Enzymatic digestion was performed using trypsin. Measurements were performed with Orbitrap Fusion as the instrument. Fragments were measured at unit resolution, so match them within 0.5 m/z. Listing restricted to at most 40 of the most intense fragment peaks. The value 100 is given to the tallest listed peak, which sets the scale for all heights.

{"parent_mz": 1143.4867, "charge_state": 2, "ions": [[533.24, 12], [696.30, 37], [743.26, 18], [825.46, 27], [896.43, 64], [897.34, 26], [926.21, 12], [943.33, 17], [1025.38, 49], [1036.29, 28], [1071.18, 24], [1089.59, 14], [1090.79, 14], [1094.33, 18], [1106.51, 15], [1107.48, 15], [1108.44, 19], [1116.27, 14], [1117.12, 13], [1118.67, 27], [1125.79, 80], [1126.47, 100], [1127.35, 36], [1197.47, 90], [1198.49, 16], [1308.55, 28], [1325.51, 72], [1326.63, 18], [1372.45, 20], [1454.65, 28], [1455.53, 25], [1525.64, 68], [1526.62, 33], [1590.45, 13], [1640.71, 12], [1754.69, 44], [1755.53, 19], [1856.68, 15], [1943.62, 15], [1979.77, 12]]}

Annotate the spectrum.
y5 = 533.24; y6 = 696.30; y7 = 825.46; y8 = 896.43; y9 = 1025.38; y10 = 1126.47; y11 = 1197.47; y12 = 1325.51; y13 = 1454.65; y14 = 1525.64; y15 = 1640.71; y17 = 1754.69; y21 2+ = 1036.29; y10-H2O = 1108.44; y12-NH3 = 1308.55; b9-H2O = 743.26; b11-H2O = 943.33; b15-H2O = 1372.45; b20-H2O = 1979.77; y8 isotope = 897.34; y10 isotope = 1127.35; y11 isotope = 1198.49; y12 isotope = 1326.63; y13 isotope = 1455.53; y14 isotope = 1526.62; y17 isotope = 1755.53

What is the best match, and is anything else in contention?
QSGASTGGDAEQATEAEYEDAAK
ID confidence: 99%

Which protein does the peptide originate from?
Uncharacterized protein (KP509_13G000500, A0A8T2THZ1), residues 655 to 677.